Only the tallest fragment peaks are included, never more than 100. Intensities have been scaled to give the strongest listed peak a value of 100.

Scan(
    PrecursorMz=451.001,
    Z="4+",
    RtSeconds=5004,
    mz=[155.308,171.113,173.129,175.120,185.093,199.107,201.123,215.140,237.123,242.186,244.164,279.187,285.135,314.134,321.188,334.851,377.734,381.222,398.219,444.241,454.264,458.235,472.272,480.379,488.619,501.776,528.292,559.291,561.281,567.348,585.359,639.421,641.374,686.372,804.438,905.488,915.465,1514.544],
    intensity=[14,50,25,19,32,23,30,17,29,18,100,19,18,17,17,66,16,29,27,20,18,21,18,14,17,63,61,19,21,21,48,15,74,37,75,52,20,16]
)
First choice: IKLETVDPTYIFHPK [99%]
Matched intensity: 75%
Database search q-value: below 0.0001
Protein match: Ubiquitin conjugation factor E4 (Ube4b, A0A9J7GMX7)
Protein positions: 806-820
Species: Cricetulus griseus
Order not fixed by the main ion series: I1-K2, L3-T5, P14-K15
Matched peaks: 171.113: internal PT-CO | 173.129: internal TV-CO | 199.107: internal PT | 201.123: internal TV | 242.186: b2 | 244.164: y2 | 285.135: internal FH | 314.134: internal DPT | 321.188: y5++ | 334.851: y8+++ | 381.222: y3 | 398.219: internal IFH | 444.241: y7-H2O++ | 472.272: internal KLET | 501.776: y8++ | 528.292: y4 | 559.291: y9++ | 561.281: internal YIFH | 567.348: b5-H2O | 585.359: b5 | 641.374: y5 | 804.438: y6 | 905.488: y7

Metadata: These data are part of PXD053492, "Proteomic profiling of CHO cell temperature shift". Taxon: Cricetulus griseus. Sample conditions: strain: CHO-K1 (monoclonal antibody producing); material: cells; medium: SFM-II; treatment: 37 °C (no shift). The digestion used trypsin. Instrument: Orbitrap Eclipse, HCD.